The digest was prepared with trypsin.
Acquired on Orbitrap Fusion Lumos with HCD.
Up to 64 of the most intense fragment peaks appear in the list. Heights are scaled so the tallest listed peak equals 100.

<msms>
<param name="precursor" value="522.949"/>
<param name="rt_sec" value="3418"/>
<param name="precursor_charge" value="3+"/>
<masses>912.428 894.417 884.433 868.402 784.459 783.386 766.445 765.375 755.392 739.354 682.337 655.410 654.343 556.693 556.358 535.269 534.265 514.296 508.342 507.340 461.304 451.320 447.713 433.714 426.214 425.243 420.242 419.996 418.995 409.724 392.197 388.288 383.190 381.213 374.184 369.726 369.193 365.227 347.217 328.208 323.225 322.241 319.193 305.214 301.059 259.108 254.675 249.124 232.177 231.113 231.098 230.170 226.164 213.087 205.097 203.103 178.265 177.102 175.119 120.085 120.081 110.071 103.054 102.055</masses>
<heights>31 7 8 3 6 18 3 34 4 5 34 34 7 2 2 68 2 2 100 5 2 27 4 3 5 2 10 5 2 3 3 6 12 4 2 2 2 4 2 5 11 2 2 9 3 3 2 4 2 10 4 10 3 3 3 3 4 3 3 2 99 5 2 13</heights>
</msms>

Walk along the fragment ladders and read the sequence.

The neutral mass is 1565.825 Da for the 3+ precursor at m/z 522.949.

y series, read from the C-terminus, beginning at water plus a proton (19.018):
y1 451.320: +432.302 = K(+304.21)
y2 508.342: +57.022 = G
y3 655.410: +147.068 = F
y4 784.459: +129.049 = E
Subtracting the last y ion from MH+: 782.37 = an open gap

b ladder, starting at 1.007 for a proton, read from the N-terminus:
b1 420.242: +419.235 = D with the terminal +304.21
b2 535.269: +115.027 = D
b3 682.337: +147.068 = F
b4 783.386: +101.049 = T
b5 912.428: +129.042 = E
Subtracting water and the last b ion from MH+: 636.39 = an open gap

It matches [+304.2071]-DDFTEFGK[+304.2071], which is 1565.822 Da by calculation.

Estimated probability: 99%
Marked peaks:
- 102.055: immonium E
- 120.081: immonium F
- 177.102: internal FG-CO
- 203.103: internal TE-CO
- 205.097: internal FG
- 213.087: internal TE-H2O
- 226.164: y1 2+
- 231.098: internal TE
- 231.113: internal FT-H2O
- 249.124: internal FT
- 254.675: y2 2+
- 305.214: tag ion
- 328.208: y3 2+
- 420.242: b1
- 451.320: y1
- 508.342: y2
- 535.269: b2
- 654.343: a3
- 655.410: y3
- 682.337: b3
- 755.392: a4
- 765.375: b4-H2O
- 766.445: y4-H2O
- 783.386: b4
- 784.459: y4
- 884.433: a5
- 894.417: b5-H2O
- 912.428: b5